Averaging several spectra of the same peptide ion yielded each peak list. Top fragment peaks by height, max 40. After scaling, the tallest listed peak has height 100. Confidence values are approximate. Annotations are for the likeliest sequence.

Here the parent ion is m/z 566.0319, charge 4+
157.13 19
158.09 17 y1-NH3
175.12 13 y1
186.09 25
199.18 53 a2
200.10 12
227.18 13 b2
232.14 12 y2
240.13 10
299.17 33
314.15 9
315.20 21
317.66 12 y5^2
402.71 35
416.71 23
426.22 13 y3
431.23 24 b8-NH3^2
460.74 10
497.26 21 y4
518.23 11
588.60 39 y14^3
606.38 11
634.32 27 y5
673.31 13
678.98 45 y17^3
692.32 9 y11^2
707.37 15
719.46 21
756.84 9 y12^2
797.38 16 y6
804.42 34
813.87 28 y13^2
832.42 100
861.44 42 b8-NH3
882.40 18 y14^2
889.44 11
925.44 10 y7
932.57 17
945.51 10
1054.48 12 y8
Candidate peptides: {"LLTGIHNEDTIEQYHAH(+57.02)GR": 0.98}
Chemical formula: C97H149N31O32 | Monoisotopic mass: 2260.0985 Da | Share of listed intensity explained: 50% | Backbone bonds with an ion: 13 of 18 | Order not shown by the fragments: T3-I5, D9-I11

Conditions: The sample was obtained from Escherichia coli. Spectra were acquired by HCD fragmentation.